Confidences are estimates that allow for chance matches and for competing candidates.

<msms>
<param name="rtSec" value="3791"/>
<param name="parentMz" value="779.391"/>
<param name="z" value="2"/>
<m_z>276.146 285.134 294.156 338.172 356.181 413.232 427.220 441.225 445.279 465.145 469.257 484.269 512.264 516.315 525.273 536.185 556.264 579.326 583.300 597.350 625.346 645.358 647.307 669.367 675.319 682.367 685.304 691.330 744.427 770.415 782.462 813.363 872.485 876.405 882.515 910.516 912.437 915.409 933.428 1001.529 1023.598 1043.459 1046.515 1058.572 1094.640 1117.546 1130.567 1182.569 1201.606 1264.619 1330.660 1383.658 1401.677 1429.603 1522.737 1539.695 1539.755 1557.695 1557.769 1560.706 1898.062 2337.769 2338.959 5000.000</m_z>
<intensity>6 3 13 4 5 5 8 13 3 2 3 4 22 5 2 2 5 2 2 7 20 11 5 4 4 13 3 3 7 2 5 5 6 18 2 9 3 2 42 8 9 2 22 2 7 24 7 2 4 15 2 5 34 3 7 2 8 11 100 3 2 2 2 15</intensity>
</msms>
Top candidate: GVHFALGPMMNIDR, probability 0.99
Mods: none
Chemical formula: C68H108N20O18S2
Matched intensity: 64%
Backbone bonds with an ion: 7 of 13
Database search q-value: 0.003
Order not shown by the fragments: G1-V2, P8-D13
Ion assignments:
ion	m/z
b3-18	276.146
HF internal	285.134
b3	294.156
a4	413.232
b4	441.225
HFAL internal	469.257
a5	484.269
b5	512.264
a6	597.350
b6	625.346
b7	682.367
y7	876.405
y8	933.428
y9	1046.515
y10	1117.546
y11	1264.619
b13	1383.658
y12	1401.677
p	1557.769

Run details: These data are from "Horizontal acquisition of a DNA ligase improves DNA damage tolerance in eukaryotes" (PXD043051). The sample analysed here came from Adineta vaga. Conditions of this sample: material: whole animal soluble protein extract. The proteins underwent trypsin digestion. Instrument used: timsTOF Pro.